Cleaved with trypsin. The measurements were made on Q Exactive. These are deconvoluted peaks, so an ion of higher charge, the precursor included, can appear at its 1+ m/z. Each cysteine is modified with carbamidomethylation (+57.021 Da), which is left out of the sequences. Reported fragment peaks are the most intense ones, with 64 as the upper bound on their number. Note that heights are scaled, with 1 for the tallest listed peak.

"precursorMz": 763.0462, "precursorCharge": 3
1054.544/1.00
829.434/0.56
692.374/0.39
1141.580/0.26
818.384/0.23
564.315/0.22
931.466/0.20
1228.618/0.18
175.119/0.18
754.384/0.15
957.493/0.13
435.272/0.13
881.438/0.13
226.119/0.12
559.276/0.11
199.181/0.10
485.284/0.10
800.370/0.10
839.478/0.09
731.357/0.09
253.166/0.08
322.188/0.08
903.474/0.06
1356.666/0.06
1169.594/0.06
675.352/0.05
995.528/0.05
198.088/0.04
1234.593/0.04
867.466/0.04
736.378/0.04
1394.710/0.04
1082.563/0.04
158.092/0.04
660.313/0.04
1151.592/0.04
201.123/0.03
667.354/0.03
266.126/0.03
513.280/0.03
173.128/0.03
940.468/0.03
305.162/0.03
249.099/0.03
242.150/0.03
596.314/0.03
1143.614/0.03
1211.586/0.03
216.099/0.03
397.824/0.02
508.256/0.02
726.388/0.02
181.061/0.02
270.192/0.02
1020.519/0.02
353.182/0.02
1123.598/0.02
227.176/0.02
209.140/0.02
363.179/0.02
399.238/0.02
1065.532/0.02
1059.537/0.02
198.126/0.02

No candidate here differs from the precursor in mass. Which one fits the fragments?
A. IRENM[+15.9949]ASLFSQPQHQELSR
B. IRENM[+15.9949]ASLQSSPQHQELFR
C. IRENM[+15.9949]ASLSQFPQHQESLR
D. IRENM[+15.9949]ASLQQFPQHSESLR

IRENM[+15.9949]ASLQSSPQHQELFR, candidate B. Tally of matched b and y ions: 9 for A, 19 for B, 10 for C and 11 for D.

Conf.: high, 99%
Explained peaks: y1 (175.119); y2 (322.188); y3 (435.272); y4 (564.315); y5 (692.374); y6 (829.434); y7 (957.493); y8 (1054.544); y9 (1141.580); y10 (1228.618); y11 (1356.666); b2 (270.192); b3 (399.238); b4 (513.280); b5 (660.313); b6 (731.357); b7 (818.384); b8 (931.466); b9 (1059.537); y1-NH3 (158.092); y2-NH3 (305.162); y5-NH3 (675.352); y7-NH3 (940.468); y10-NH3 (1211.586); b2-NH3 (253.166); b5-CH4SO (596.314); b6-CH4SO (667.354); b7-CH4SO (754.384); b7-H2O (800.370); b8-CH4SO (867.466); b9-CH4SO (995.528); b10-CH4SO (1082.563); b11-CH4SO (1169.594); b13-CH4SO (1394.710); a4 (485.284); a8 (903.474); int. SL-CO (173.128); int. QS-H2O (198.088); int. PQ-CO (198.126); int. SL (201.123); int. QS (216.099); int. PQ (226.119); int. LQ (242.150); int. QH (266.126); int. PQH (363.179); int. HQEL (508.256)